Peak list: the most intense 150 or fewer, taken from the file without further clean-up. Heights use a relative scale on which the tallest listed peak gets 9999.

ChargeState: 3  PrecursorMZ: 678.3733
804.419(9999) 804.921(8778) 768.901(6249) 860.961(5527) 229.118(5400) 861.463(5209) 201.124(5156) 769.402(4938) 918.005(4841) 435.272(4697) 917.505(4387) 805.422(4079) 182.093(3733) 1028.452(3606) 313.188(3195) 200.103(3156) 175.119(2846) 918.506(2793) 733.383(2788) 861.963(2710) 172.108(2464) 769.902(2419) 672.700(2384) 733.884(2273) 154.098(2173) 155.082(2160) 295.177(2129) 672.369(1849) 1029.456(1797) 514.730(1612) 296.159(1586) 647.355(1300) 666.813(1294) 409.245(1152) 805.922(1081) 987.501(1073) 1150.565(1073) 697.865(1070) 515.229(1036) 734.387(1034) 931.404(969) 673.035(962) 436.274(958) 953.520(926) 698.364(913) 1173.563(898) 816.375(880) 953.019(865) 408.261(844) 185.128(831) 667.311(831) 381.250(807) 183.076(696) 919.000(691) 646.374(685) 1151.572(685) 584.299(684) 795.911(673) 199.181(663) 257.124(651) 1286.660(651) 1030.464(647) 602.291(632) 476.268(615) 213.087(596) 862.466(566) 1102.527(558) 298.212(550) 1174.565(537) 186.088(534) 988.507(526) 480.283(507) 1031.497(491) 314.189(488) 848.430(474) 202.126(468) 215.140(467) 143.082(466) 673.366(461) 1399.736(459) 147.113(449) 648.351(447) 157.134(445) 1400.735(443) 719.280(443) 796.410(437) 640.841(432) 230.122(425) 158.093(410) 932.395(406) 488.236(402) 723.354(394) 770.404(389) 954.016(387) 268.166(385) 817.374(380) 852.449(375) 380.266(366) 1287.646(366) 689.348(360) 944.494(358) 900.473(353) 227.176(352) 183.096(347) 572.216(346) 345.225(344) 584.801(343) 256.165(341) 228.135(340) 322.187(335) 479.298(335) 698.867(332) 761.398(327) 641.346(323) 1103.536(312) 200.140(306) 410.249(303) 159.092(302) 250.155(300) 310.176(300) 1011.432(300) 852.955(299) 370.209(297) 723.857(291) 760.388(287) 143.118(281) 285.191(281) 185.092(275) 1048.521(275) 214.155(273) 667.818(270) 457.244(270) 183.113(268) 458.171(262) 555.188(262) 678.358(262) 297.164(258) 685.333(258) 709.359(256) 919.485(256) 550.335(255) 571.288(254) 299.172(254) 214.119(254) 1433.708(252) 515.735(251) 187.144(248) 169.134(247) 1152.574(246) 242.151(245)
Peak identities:
mz,ion
175.12,y1 +R
322.19,y2 +F
435.27,y3 +L
647.36,y5 +PD
917.51,y7 +NR
584.30,y9 2+ +YS
640.84,y10 2+ +L
697.87,y11 2+ +N
733.38,y12 2+ +A
768.90,y13 2+ +A
804.42,y14 2+ +A
860.96,y15 2+ +L
953.02,y17 2+ +AL
200.10,b2 +QA
313.19,b3 +L
158.09,y1-NH3
900.47,y7-NH3
987.50,y8-NH3
1150.57,y9-NH3
689.35,y11-NH3 2+
760.39,y13-NH3 2+
795.91,y14-NH3 2+
852.45,y15-NH3 2+
182.09,b2-H2O
183.08,b2-NH3
295.18,b3-H2O
296.16,b3-NH3
408.26,b4-H2O
409.25,b4-NH3
479.30,b5-H2O
480.28,b5-NH3
550.34,b6-H2O
172.11,a2
285.19,a3
672.37,prec-H2O 3+
143.08,internal AA
157.13,internal AL-CO
185.09,internal PD-CO
185.13,internal AL
186.09,internal AN
199.18,internal LL-CO
200.14,internal NL-CO
213.09,internal PD
214.12,internal AAA
227.18,internal LL
228.14,internal NL
256.17,internal LAA
257.12,internal AAN
298.21,internal ALL
299.17,internal ANL
370.21,internal AANL
183.10,b2-H2O M+1
297.16,b3-NH3 M+1
314.19,b3 M+1
410.25,b4-NH3 M+1
436.27,y3 M+1
584.80,y9 2+ M+1
641.35,y10 2+ M+1
672.70,prec-H2O 3+ M+1
673.04,prec-H2O 3+ M+2
673.37,prec-H2O 3+ M+3
698.36,y11 2+ M+1
698.87,y11 2+ M+2
733.88,y12 2+ M+1
734.39,y12 2+ M+2
769.40,y13 2+ M+1
769.90,y13 2+ M+2
770.40,y13 2+ M+3
796.41,y14-NH3 2+ M+1
804.92,y14 2+ M+1
805.42,y14 2+ M+2
805.92,y14 2+ M+3
852.96,y15-NH3 2+ M+1
861.46,y15 2+ M+1
861.96,y15 2+ M+2
862.47,y15 2+ M+3
918.51,y7 M+1
953.52,y17 2+ M+1
954.02,y17 2+ M+2
988.51,y8-NH3 M+1
1151.57,y9-NH3 M+1
1152.57,y9-NH3 M+2
Assignment: QALLAAANLYSNRPDLFR
P(correct): 99%
Molecular formula: C91H145N27O26
Monoisotopic mass: 2032.0854 Da
Cleavages seen: 14 of 17
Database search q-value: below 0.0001
Source protein: Transferrin (Tsf, A0A2Z6FI57)
Neutral mass: 2032.098 Da
Probably co-isolated: DLVPDMNNFYK [z=2] - y1 147.11, b2 229.12, y2 310.18, y3 457.24, y4 571.29, y5 685.33, y6 816.38, y7 931.40, y8 1028.45

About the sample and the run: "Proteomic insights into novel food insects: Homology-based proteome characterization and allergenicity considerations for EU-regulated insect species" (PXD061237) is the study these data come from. Conditions of this sample: material: dried whole insect powder. The peptides result from digestion with trypsin. What were the spectra measured on? Q Exactive HF.